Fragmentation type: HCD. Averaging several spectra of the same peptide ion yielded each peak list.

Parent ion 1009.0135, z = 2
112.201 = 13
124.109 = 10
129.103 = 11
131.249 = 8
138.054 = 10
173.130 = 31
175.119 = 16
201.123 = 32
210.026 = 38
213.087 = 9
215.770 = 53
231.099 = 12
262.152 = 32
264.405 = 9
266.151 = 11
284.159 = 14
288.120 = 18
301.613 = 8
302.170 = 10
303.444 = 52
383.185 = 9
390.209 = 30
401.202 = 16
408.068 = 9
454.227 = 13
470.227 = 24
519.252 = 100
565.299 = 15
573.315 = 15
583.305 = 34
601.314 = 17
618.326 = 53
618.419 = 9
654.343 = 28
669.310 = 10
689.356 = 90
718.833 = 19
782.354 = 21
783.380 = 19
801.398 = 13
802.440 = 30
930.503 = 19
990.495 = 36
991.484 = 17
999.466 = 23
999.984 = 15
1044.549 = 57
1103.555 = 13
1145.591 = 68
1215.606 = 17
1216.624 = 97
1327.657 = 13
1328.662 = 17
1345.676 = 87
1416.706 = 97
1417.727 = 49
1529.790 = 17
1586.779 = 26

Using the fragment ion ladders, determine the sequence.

A precursor at m/z 1009.0135 with charge 2+ means a neutral mass of 2016.012 Da.

y series, C-terminal residue first, counted from water plus a proton (19.018):
y1 175.119: +156.101 = R
y2 262.152: +87.033 = S
y3 390.209: +128.057 = Q
y4 519.252: +129.043 = E
y5 618.326: +99.074 = V
y6 689.356: +71.030 = A
y7 802.440: +113.084 = L/I
y8 930.503: +128.063 = Q
y9 1044.549: +114.046 = N
y10 1145.591: +101.042 = T
y11 1216.624: +71.033 = A
y12 1345.676: +129.052 = E
y13 1416.706: +71.030 = A
y14 1529.790: +113.084 = L/I
Last y -> MH+ (whole peptide): 487.23 = a stretch of undetermined residues

Stepping through the b ions from the N-terminus, beginning from a proton (1.007):
b2 201.123: +200.116 = a gap that could be L/I + S, or T + V
b3 302.170: +101.047 = T
b 601.314: +299.144 = a gap that could be L/I + W
b 801.398: +200.084 = a gap that could be A + E
b 1328.662: +527.264 = a stretch of undetermined residues

From b 302.170, y 1529.790 and the neutral mass: 186.07 = a gap that could be W, or A + D, or E + G

From these steps alone: {200.116}T{186.07}LAEATNQLAVEQSR. Read L as L or I.

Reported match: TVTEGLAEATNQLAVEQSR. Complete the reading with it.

TV weighs 200.116, for the gap of 200.116.
EG weighs 186.064, for the gap of 186.07.
Calculated mass 2016.012 Da; observed 2016.012 Da.

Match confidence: very high
Assignments: a2 = 173.13 | y1 = 175.12 | b2 = 201.12 | int(TE-18) = 213.09 | int(TE) = 231.10 | y2 = 262.15 | b3-18 = 284.16 | int(TEG) = 288.12 | b3 = 302.17 | y3 = 390.21 | int(TEGL) = 401.20 | b5-18 = 470.23 | y4 = 519.25 | b6-18 = 583.31 | b6 = 601.31 | y5 = 618.33 | b7-18 = 654.34 | y6 = 689.36 | b8-18 = 783.38 | b8 = 801.40 | y7 = 802.44 | y8 = 930.50 | y9 = 1044.55 | y10 = 1145.59 | b12 = 1215.61 | y11 = 1216.62 | y12-18 = 1327.66 | b13 = 1328.66 | y12 = 1345.68 | y13 = 1416.71 | y13 M+1 = 1417.73 | y14 = 1529.79